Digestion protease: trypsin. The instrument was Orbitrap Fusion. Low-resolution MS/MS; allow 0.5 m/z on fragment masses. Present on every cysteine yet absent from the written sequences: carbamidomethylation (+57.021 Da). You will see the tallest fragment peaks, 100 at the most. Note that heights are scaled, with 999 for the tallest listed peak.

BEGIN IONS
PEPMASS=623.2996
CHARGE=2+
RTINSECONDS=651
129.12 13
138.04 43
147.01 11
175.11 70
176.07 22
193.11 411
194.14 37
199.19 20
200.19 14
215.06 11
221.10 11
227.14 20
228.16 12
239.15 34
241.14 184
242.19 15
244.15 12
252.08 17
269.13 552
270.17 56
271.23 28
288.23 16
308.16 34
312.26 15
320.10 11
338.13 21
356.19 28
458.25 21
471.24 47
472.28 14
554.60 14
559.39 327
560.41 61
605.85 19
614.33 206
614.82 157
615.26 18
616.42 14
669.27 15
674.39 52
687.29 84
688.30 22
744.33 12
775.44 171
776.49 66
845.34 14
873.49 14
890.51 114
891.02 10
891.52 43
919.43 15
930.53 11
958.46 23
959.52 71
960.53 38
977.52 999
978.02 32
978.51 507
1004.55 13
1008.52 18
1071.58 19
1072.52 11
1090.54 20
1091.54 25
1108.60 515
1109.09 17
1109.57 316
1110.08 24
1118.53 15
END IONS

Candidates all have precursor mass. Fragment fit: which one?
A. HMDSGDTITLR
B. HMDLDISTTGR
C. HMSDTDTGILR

C; HMSDTDTGILR. Matches among the b and y ions: 11 for A, 6 for B and 18 for C.

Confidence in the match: secure
Ion assignments:
977.52,y9
269.13,b2
1108.60,y10
559.39,y5
614.33,precursor-H2O 2+
241.14,a2
775.44,y7
890.51,y8
687.29,b6
959.52,y9-H2O
175.11,y1
776.49,y7 13C
560.41,y5 13C
674.39,y6
471.24,b4
356.19,b3
1091.54,y10-NH3
958.46,b9
688.30,b6 13C
458.25,y4
338.13,b3-H2O
1090.54,y10-H2O
845.34,b8
472.28,b4 13C